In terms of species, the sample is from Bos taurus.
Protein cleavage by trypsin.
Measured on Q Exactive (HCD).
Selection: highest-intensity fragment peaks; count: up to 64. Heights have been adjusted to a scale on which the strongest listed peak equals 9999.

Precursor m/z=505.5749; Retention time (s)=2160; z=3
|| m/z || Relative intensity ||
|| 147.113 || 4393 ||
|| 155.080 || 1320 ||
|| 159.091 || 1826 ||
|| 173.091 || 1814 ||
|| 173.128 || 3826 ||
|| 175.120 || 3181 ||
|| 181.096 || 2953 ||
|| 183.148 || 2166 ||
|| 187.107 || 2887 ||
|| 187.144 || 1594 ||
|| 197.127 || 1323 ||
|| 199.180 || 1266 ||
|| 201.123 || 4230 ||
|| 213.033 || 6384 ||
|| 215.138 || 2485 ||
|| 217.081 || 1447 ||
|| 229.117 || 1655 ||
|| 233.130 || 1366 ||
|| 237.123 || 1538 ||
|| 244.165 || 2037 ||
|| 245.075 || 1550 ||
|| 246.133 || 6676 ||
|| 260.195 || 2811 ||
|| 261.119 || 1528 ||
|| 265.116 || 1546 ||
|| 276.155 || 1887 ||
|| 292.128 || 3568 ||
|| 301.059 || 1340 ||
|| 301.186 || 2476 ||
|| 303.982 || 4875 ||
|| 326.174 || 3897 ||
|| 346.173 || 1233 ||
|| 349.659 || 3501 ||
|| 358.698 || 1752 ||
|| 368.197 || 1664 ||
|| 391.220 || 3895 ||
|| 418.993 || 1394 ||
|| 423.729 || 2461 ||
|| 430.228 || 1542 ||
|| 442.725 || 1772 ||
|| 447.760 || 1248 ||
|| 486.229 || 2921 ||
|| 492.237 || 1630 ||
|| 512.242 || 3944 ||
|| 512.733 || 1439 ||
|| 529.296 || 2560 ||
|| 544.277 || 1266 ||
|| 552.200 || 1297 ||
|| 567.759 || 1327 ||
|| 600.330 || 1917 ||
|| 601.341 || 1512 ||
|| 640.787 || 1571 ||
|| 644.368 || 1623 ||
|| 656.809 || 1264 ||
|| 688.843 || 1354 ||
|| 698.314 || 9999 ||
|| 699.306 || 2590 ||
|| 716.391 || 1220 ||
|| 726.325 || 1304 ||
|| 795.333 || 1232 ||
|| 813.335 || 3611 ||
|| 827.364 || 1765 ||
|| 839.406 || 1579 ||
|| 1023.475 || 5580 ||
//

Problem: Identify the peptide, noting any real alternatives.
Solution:
- VTYQPLDPDSHDK - 0.99

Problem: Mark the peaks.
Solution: 147.113 = y1, 173.128 = a2, 201.123 = b2, 292.128 = y5-18^2, 326.174 = PLD internal, 346.173 = b3-18, 349.659 = y6^2, 486.229 = y4, 512.242 = y9^2, 552.200 = PDSHD internal, 567.759 = y10-17^2, 698.314 = y6, 795.333 = y7-18, 813.335 = y7, 1023.475 = y9

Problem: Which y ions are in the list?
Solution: y1, y4, y6, y7 and y9.

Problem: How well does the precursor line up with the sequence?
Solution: Calculation gives m/z 505.5756, hence an error of -1.3 ppm.